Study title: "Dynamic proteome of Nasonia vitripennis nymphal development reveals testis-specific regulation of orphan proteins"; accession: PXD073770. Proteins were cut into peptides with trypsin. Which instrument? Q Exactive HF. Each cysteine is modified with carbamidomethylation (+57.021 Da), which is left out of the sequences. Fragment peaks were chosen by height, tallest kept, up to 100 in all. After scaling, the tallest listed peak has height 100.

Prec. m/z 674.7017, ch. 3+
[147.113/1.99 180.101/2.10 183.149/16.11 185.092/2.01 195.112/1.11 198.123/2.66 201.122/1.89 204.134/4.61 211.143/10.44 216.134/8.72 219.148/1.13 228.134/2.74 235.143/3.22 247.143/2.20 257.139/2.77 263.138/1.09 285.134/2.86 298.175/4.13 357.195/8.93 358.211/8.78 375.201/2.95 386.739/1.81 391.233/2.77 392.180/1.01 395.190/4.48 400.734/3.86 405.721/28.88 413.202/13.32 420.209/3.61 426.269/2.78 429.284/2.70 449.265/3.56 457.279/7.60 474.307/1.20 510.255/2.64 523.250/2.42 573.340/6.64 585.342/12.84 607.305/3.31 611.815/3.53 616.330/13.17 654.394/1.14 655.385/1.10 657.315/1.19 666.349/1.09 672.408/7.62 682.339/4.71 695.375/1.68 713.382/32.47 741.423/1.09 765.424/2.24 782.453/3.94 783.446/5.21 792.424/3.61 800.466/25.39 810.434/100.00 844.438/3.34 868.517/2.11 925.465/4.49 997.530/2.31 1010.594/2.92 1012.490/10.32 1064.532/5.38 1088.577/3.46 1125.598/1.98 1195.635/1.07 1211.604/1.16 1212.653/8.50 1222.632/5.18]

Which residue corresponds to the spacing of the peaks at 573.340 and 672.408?
A difference of 99.068 is observed; it matches valine (V), residue mass 99.068.

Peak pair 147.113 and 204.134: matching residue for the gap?
gap=57.021; residue=glycine (G); residue mass=57.021

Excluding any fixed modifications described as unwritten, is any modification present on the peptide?
No, there is none to report.

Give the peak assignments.
y1 (147.113); y2 (204.134); y4 (420.209); y6 (616.330); y7 (713.382); y7++ (357.195); y8 (810.434); y8++ (405.721); y9 (925.465); y10 (1012.490); y12 (1222.632); y12++ (611.815); b2 (216.134); b4 (426.269); b5 (573.340); b6 (672.408); b7 (800.466); b7++ (400.734); b8++ (449.265); b9 (1010.594); b11 (1212.653); y7-H2O (695.375); y8-H2O (792.424); b2-H2O (198.123); b6-H2O (654.394); b6-NH3 (655.385); b7-H2O (782.453); b7-NH3 (783.446); b11-NH3 (1195.635); int(PI-CO) (183.149); int(PP) (195.112); int(LS) (201.122); int(PI) (211.143); int(FV-CO) (219.148); int(VQ) (228.134); int(FV) (247.143); int(PLS) (298.175); int(PIF) (358.211); int(FVQ) (375.201); int(PPPV) (391.233); int(PLSD) (413.202); int(PIFV) (457.279); int(PLSDP) (510.255); int(PIFVQ) (585.342); int(PLSDPP) (607.305)

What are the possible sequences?
SKPIFVQPLSDPPPVSEGK
Est. probability: 0.99